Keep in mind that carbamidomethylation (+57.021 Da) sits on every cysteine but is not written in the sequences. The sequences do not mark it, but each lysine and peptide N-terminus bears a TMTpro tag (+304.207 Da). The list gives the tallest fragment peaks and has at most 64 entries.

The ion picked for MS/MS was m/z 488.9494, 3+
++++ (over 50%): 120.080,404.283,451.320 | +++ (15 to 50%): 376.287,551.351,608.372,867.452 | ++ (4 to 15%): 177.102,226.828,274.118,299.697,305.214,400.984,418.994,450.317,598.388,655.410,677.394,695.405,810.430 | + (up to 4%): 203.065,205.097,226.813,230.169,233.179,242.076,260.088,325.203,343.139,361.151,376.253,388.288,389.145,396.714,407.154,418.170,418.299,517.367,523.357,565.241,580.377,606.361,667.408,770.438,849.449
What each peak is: 120.080 is imm(F) | 177.102 is FG-CO internal | 203.065 is SD internal | 205.097 is FG internal | 242.076 is GSD-H2O internal | 260.088 is GSD internal | 299.697 is y2++ | 305.214 is tag ion | 376.287 is a1 | 404.283 is b1 | 407.154 is FGSD internal | 451.320 is y1 | 523.357 is a2 | 551.351 is b2 | 580.377 is a3 | 598.388 is y2 | 608.372 is b3 | 655.410 is y3 | 667.408 is a4 | 677.394 is b4-H2O | 695.405 is b4 | 770.438 is y4 | 810.430 is b5 | 849.449 is b6-H2O | 867.452 is b6
Rank 1: VFGSDGFK
Probability: 99%
PTMs: only the fixed ones | Formula: C56[13C]14H107N11[15N]4O18 | Calculated mass: 1463.8270 Da | Bond coverage: 7 of 7 | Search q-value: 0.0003 | Neutral mass: 1463.826 Da

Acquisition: The sample was taken from Bdellovibrio bacteriovorus HD100. The sample: strain: HD100 and K-12 MG1655; material: cell pellet; genotype: wild type; medium: Ca/HEPES buffer. Proteolysis: trypsin. Instrument for these spectra: Orbitrap Fusion Lumos.